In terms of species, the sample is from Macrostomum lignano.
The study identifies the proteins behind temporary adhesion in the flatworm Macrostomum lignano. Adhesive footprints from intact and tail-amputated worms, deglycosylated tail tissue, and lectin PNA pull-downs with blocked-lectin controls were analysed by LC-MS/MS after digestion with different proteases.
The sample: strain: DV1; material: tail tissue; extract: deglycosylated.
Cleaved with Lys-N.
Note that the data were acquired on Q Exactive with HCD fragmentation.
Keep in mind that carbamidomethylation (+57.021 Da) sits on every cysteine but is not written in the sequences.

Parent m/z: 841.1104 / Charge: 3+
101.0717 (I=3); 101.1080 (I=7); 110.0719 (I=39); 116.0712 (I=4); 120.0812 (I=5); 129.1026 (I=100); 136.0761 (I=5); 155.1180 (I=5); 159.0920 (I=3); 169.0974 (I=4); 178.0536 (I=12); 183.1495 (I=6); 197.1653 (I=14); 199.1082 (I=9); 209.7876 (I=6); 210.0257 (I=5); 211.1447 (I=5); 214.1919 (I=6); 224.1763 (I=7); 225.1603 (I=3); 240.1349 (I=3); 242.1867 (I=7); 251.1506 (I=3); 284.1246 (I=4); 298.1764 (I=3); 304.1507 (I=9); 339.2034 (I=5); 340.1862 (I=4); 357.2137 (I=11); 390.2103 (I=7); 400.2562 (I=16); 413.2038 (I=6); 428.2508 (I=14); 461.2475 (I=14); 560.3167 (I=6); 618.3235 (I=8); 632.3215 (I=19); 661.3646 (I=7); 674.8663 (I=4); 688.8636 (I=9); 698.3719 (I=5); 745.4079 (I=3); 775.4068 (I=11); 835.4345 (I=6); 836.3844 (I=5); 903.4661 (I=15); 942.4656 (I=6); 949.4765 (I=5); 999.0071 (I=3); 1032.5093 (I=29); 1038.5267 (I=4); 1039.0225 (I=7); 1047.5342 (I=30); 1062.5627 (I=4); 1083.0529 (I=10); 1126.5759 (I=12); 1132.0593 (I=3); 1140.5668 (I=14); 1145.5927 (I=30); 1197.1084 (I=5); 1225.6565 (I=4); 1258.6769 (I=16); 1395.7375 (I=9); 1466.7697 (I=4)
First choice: KIDAPLSDSQAHLIEQNTVASRQ
Assignment confidence: very strong, 99%
PTMs: none
Chemical formula: C106H177N33O38
Intensity explained: 67%
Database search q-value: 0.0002
Stretches of unproven order: S7-Q10, S21-Q23
Fragment assignments: 390.2103 is y3, 461.2475 is y4, 560.3167 is y5, 661.3646 is y6, 775.4068 is y7, 903.4661 is y8, 1032.5093 is y9, 1145.5927 is y10, 1258.6769 is y11, 1395.7375 is y12, 698.3719 is y12 2+, 1466.7697 is y13, 942.4656 is y17 2+, 999.0071 is y18 2+, 1047.5342 is y19 2+, 1083.0529 is y20 2+, 1140.5668 is y21 2+, 1197.1084 is y22 2+, 242.1867 is b2, 357.2137 is b3, 428.2508 is b4, 1126.5759 is b11, 632.3215 is b12 2+, 688.8636 is b13 2+, 745.4079 is b14 2+, 1039.0225 is y19-NH3 2+, 1132.0593 is y21-NH3 2+, 224.1763 is b2-H2O, 225.1603 is b2-NH3, 339.2034 is b3-H2O, 340.1862 is b3-NH3, 101.1080 is a1, 214.1919 is a2, 400.2562 is a4, 835.4345 is prec-NH3 3+, 169.0974 is internal AP, 183.1495 is internal PL-CO, 211.1447 is internal PL, 251.1506 is internal HL, 284.1246 is internal DAP, 298.1764 is internal PLS, 413.2038 is internal PLSD, 101.0717 is immonium Q, 110.0719 is immonium H